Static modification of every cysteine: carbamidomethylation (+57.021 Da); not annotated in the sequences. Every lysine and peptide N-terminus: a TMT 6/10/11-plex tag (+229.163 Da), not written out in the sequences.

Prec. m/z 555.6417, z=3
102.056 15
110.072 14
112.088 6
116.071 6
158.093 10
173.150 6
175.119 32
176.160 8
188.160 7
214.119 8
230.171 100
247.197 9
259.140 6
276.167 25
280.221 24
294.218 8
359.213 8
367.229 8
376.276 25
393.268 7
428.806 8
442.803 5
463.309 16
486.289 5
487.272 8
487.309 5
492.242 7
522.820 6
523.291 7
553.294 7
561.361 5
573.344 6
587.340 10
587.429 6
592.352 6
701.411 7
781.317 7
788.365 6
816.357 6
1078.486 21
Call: KPTVCESETR
Est. probability: 99%
Alternative assignments: none close
Molecular formula: C64[13C]8H123N17[15N]2O23S | Monoisotopic mass: 1663.8969 Da | Mass error: +3.8 ppm | Protein match: Striated muscle-specific serine/threonine-protein kinase (Speg, Q62407) | Measured neutral mass: 1663.903 Da | Residues the ladder does not order: P2-T3, S7-E8
Annotated peaks:
175.119 → y1+ +R
276.167 → y2+ +T
492.242 → y4+ +SE
781.317 → y6+ +CE
1078.486 → y9+ +PTV
587.429 → b1+ +K
294.218 → b1++
393.268 → b3++ +PT
442.803 → b4++ +V
522.820 → b5++ +C
587.340 → b6++ +E
158.093 → y1-NH3+
259.140 → y2-NH3+
102.056 → imm(E)
112.088 → imm(R-NH3)
230.171 → tag ion

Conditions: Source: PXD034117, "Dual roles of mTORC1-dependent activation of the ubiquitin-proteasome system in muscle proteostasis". The sample was prepared from Mus musculus. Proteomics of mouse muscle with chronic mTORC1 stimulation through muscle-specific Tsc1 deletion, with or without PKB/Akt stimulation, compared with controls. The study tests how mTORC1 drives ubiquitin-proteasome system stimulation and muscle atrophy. Sample details: material: skeletal muscle. Protein digestion was performed with trypsin. Spectrometer: Q Exactive HF.